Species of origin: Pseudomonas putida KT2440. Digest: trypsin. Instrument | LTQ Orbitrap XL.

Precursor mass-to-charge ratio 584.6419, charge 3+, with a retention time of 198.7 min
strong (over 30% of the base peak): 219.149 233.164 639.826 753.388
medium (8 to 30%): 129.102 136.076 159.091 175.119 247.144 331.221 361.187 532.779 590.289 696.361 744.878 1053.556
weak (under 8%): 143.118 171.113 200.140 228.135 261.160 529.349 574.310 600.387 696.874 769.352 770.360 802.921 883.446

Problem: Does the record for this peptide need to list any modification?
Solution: The answer is no.

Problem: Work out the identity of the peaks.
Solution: 136.076 = Y immonium | 175.119 = y1 | 200.140 = int NL-CO | 219.149 = a2 | 228.135 = int NL | 247.144 = b2 | 331.221 = y2 | 361.187 = b3 | 532.779 = y8++ | 574.310 = y4 | 590.289 = y9++ | 639.826 = y10++ | 696.361 = y11++ | 744.878 = y12-NH3++ | 753.388 = y12++ | 802.921 = y13++

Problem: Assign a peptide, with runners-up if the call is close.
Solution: FVNLVDVLYDQDRR [confident, 99%]

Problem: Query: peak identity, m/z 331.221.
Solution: Identity of m/z 331.221: y2 - the last 2 residues (RR), charge 1+.

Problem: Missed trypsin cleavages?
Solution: The peptide has 1, after R13.

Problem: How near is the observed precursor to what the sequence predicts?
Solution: The calculated m/z equals 584.6407; accordingly, the error equals +2.1 ppm.